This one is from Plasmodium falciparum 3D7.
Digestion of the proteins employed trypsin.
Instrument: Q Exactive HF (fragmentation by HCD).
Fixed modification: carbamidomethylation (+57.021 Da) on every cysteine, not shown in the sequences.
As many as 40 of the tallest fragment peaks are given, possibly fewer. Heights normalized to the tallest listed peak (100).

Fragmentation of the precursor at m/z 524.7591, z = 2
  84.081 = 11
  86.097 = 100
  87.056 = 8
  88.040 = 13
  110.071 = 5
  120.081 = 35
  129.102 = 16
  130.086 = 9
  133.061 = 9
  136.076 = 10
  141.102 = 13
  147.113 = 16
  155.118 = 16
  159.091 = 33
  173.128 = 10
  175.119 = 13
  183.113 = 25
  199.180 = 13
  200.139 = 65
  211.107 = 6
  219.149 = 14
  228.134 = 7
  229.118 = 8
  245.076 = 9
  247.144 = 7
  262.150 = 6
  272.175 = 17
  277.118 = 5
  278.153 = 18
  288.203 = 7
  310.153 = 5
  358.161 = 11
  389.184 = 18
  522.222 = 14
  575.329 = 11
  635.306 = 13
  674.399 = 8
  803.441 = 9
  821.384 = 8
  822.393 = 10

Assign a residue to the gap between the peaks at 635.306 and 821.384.
The interval measures 186.078 and matches tryptophan (W), residue mass 186.079.

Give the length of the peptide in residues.
8 residues in total.

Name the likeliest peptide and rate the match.
- NLWIDEMK (prob. 99%)

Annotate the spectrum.
imm K-17 (84.081) | imm L/I (86.097) | a1 (87.056) | imm D (88.040) | y1-18 (129.102) | y1-17 (130.086) | y1 (147.113) | imm W (159.091) | a2 (200.139) | b2-17 (211.107) | b2 (228.134) | internal ID (229.118) | internal DE (245.076) | y2 (278.153) | internal IDE (358.161) | y3-18 (389.184) | y4 (522.222) | y5 (635.306) | y6 (821.384)

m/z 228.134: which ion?
That peak, m/z 228.134, is b2: the first 2 residues (NL), charge 1+.

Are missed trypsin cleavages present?
No, none.

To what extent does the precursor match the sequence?
The error is -2.2 ppm, given a calculated m/z of 524.7602.

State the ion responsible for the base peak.
The ion imm L/I gives the peak at m/z 86.097; it corresponds to the immonium ion of leucine or isoleucine.